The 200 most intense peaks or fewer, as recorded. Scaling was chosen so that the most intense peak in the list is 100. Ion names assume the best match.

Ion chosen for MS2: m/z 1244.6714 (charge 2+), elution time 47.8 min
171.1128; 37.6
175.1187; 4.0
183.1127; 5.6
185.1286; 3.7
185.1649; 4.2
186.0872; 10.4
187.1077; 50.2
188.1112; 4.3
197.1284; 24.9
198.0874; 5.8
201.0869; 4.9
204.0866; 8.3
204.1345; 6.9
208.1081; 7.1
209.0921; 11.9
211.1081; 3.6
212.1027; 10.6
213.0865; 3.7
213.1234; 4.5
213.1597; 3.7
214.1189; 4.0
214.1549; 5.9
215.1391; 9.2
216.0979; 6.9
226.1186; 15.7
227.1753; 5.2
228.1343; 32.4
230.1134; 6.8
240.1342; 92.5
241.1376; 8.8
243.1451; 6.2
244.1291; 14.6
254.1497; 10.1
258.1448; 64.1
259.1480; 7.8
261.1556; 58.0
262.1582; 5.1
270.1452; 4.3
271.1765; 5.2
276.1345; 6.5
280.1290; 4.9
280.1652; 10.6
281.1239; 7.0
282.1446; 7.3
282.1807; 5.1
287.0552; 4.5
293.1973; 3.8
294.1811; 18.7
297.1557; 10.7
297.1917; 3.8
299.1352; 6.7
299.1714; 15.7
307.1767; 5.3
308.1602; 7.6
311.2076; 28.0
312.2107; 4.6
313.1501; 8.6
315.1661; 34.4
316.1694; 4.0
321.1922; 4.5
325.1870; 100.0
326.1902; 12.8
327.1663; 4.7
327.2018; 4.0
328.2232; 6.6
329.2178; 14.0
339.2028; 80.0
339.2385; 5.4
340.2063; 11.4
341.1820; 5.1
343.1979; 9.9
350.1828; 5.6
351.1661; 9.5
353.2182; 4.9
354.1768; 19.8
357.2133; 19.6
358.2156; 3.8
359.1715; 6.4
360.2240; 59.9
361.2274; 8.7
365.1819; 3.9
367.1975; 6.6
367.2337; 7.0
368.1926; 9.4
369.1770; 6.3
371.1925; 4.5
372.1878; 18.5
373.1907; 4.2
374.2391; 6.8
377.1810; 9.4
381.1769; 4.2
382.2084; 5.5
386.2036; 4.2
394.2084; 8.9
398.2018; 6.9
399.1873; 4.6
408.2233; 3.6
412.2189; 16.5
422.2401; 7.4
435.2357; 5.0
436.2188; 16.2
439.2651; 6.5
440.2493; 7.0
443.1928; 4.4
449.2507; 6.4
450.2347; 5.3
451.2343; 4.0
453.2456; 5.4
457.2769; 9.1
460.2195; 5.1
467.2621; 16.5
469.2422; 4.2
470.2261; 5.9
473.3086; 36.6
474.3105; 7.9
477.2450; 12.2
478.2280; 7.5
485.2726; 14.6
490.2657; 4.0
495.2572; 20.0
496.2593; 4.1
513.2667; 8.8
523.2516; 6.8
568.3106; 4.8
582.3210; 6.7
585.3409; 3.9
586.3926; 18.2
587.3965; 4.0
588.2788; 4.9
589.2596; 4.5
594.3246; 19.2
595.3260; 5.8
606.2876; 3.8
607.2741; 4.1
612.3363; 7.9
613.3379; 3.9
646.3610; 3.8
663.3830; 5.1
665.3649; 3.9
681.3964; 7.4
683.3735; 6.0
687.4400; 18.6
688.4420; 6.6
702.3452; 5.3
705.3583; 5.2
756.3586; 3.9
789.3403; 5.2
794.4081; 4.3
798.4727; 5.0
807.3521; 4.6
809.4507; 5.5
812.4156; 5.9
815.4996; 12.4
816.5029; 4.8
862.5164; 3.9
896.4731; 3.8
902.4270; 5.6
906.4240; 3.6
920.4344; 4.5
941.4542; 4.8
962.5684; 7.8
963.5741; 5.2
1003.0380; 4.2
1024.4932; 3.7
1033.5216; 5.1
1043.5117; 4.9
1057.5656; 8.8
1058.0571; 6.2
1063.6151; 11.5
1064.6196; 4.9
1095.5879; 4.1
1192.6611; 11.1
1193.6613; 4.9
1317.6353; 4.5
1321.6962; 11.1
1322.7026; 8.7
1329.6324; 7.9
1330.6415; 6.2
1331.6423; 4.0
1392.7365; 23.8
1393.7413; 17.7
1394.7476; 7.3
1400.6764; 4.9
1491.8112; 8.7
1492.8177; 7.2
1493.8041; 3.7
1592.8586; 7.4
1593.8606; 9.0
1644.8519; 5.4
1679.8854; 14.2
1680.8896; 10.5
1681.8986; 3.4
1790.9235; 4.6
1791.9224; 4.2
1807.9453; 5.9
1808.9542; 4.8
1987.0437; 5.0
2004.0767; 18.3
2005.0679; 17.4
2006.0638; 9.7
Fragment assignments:
internal VQP 325.1870
b3-H2O 240.1342
b4-H2O 339.2028
b3 258.1448
y3 360.2240
y2 261.1556
internal SV 187.1077
b2 171.1128
y4 473.3086
internal SVQ 315.1661
internal VQ 228.1343
internal PV 197.1284
y12 1392.7365
b4 357.2133
y6 687.4400
y18 2004.0767
y5 586.3926
y12 isotope 1393.7413
y18 isotope 2005.0679
internal SVQP 412.2189
b5-H2O 467.2621
internal QP 226.1186
y2-NH3 244.1291
b5 485.2726
y15 1679.8854
a4 329.2178
internal VQP isotope 326.1902
y7 815.4996
y9 1063.6151
b4-H2O isotope 340.2063
y10 1192.6611
y11 1321.6962
internal SVQ-H2O 297.1557
internal QT-H2O 212.1027
y15 isotope 1680.8896
y3-NH3 343.1979
y18 2nd isotope 2006.0638
internal TFQ 377.1810
internal TL 215.1391
a5 457.2769
y14 isotope 1593.8606
b3-H2O isotope 241.1376
internal PVQST 513.2667
y19-H2O++ 1057.5656
y3 isotope 361.2274
y13 1491.8112
y11 isotope 1322.7026
internal PVQSTV 612.3363
y4 isotope 474.3105
y8 962.5684
b3 isotope 259.1480
internal TFQT 478.2280
y14 1592.8586
b7 681.3964
y12 2nd isotope 1394.7476
y13 isotope 1492.8177
internal QS 216.0979
internal QT 230.1134
b6 582.3210
y6 isotope 688.4420
internal TLI 328.2232
internal FQ 276.1345
internal TFQ-H2O 359.1715
y2-H2O 243.1451
y16 1807.9453
internal QS-H2O 198.0874
b8 809.4507
internal QPVQ 453.2456
internal LI 227.1753
y8 isotope 963.5741
y2 isotope 262.1582
b7-H2O 663.3830
y7-NH3 798.4727
y18-NH3 1987.0437
internal AE 201.0869
y10 isotope 1193.6613
y9 isotope 1064.6196
y16 isotope 1808.9542
y7 isotope 816.5029
y16-NH3 1790.9235
internal SV isotope 188.1112
y16-NH3 isotope 1791.9224
internal IV-CO 185.1649
internal VN 214.1189
internal FQTL 490.2657
y5 isotope 587.3965
internal SVQ isotope 316.1694
internal IVN 327.2018
internal PVQSTV isotope 613.3379
b4 isotope 358.2156
internal IV 213.1597
y15 2nd isotope 1681.8986
Top hit: GISVQPVQSTVAEETFQTLIVNK
P(correct): 0.99
PTMs: none; Monoisotopic mass: 2487.3221 Da; Share of listed intensity explained: 66%; Backbone bonds with an ion: 20 of 22; From protein: Proline/glycine betaine ABC transporter substrate-binding protein ProX (proX, A0ABR9Z745); Position in protein: 32-54; Organism: Vibrio anguillarum; Measured neutral mass: 2487.328 Da; Stretches of unproven order: G1-I2, N22-K23

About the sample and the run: Organism(s): Vibrio anguillarum. Proteins were digested with trypsin. Instrument and fragmentation method: Q Exactive, HCD.